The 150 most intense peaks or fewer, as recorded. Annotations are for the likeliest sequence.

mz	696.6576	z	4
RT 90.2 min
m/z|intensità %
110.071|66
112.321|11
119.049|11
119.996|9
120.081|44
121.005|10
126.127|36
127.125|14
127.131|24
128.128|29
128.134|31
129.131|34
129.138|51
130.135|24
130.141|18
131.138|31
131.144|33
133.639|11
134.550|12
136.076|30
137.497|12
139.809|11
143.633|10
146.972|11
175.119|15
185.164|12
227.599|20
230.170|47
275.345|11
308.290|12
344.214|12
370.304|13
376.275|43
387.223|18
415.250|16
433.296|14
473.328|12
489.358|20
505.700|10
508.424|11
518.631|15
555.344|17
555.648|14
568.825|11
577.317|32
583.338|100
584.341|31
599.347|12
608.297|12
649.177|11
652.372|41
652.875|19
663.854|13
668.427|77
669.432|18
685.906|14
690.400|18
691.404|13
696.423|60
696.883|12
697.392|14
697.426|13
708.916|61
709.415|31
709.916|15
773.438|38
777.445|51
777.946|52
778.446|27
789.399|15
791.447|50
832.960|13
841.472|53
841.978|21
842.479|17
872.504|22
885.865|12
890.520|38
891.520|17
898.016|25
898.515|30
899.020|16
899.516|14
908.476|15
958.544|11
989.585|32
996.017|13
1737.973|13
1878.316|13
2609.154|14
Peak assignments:
376.275,y1 +K[TMT6plex]
489.358,y2 +L
652.372,y9(2+)
708.916,y10(2+) +L
777.445,y11(2+) +H
518.631,y11(3+)
841.472,y12(2+) +Q
898.016,y13(2+) +I
577.317,b3 +[TMT6plex]-FEA
690.400,b4 +L
791.447,b5 +T
890.520,b6 +V
989.585,b7 +V
832.960,y12-17(2+)
773.438,b5-18
872.504,b6-18
110.071,imm(H)
120.081,imm(F)
230.170,whole tag
126.127,reporter
127.125,reporter
127.131,reporter
128.128,reporter
128.134,reporter
129.131,reporter
129.138,reporter
130.135,reporter
130.141,reporter
131.138,reporter
131.144,reporter
652.875,y9(2+) M+1
691.404,b4 M+1
709.415,y10(2+) M+1
709.916,y10(2+) M+2
777.946,y11(2+) M+1
778.446,y11(2+) M+2
841.978,y12(2+) M+1
842.479,y12(2+) M+2
891.520,b6 M+1
898.515,y13(2+) M+1
899.020,y13(2+) M+2
899.516,y13(2+) M+3
Candidates, best first:
  [TMT6plex]-FEALTVVIQHLLSEREEALK[TMT6plex] | 99%
Monoisotopic mass: 2782.5999 Da; Error: +0.5 ppm; Explained intensity: 61%; Cleavages seen: 11 of 19; Species: Mus musculus; Precursor neutral mass: 2782.601 Da; Stretches of unproven order: F1-A3, L12-A18

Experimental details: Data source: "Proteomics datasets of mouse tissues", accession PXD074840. Sampled organism(s): Mus musculus. The proteins had been digested by trypsin. Fragmentation: HCD; instrument: Orbitrap Exploris 240.